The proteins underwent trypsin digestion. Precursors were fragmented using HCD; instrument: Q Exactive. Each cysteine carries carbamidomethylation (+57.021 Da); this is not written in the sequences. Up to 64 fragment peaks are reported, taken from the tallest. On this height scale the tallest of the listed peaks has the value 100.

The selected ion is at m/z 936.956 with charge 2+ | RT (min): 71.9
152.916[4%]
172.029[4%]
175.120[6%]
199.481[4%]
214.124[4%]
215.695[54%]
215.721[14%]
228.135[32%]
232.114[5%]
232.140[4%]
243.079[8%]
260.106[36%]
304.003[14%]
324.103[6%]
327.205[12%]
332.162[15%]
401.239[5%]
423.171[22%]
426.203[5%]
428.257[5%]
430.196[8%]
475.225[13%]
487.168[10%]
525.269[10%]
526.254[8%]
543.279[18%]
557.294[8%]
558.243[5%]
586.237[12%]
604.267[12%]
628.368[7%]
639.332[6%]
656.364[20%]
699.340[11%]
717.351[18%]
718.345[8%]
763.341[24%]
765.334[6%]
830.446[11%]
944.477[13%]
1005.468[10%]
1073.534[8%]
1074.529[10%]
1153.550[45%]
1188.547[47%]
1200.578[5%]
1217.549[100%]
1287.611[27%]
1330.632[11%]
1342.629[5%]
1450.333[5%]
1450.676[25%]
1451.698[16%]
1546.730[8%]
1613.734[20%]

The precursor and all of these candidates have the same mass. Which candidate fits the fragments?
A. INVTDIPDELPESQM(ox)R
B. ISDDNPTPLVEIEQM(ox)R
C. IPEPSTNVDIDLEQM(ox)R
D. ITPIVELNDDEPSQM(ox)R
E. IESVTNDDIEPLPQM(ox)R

A; INVTDIPDELPESQM(ox)R. Series b and y, matched ions: 11 for A, 1 for B, 1 for C, 2 for D and 1 for E.

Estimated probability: 0.99
Peak identities:
175.120 → y1
763.341 → y6
1005.468 → y8
1217.549 → y10
1330.632 → y11
1546.730 → y13
228.135 → b2
327.205 → b3
428.257 → b4
543.279 → b5
656.364 → b6
699.340 → y6-CH4SO
1153.550 → y10-CH4SO
765.334 → y13-NH3++
525.269 → b5-H2O
526.254 → b5-NH3
639.332 → b6-NH3
628.368 → a6
430.196 → NVTD internal